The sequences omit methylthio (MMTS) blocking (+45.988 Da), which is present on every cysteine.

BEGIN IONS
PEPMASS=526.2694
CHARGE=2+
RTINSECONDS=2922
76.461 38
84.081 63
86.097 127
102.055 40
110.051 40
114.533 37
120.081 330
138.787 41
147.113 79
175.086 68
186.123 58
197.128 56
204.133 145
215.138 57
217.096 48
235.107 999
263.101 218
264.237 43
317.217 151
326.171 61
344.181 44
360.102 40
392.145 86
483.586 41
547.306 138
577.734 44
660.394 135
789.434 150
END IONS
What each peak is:
* 147.113 = y1+ +K
* 204.133 = y2+ +G
* 317.217 = y3+ +L
* 547.306 = y5+ +TE
* 660.394 = y6+ +I
* 789.434 = y7+ +E
* 263.101 = b2+ +DF
* 392.145 = b3+ +E
* 186.123 = y2-H2O+
* 235.107 = a2+
* 197.128 = int. IT-H2O
* 215.138 = int. IT
* 326.171 = int. EIT-H2O
* 344.181 = int. EIT
* 84.081 = Imm-K-NH3
* 86.097 = Imm-L/I
* 102.055 = Imm-E
* 120.081 = Imm-F
Plausible peptides:
  DFEITELGK (99%)
PTMs: none | Bonds covered: 6 of 8 | Protein's organism: Diaphorina citri | Measured neutral mass: 1050.524 Da | Residues whose order the peaks leave open: D1-F2, T5-E6

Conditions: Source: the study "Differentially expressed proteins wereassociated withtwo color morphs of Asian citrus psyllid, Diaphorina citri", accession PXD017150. Derived from Diaphorina citri. Whole psyllids cryoground, TCA/acetone precipitation, urea/TEAB resuspension, DTT reduction, MMTS alkylation, trypsin digestion, MCX SPE cleanup; LC-MS/MS on a Q Exactive. The proteins were cleaved with trypsin. Spectra were acquired on Q Exactive.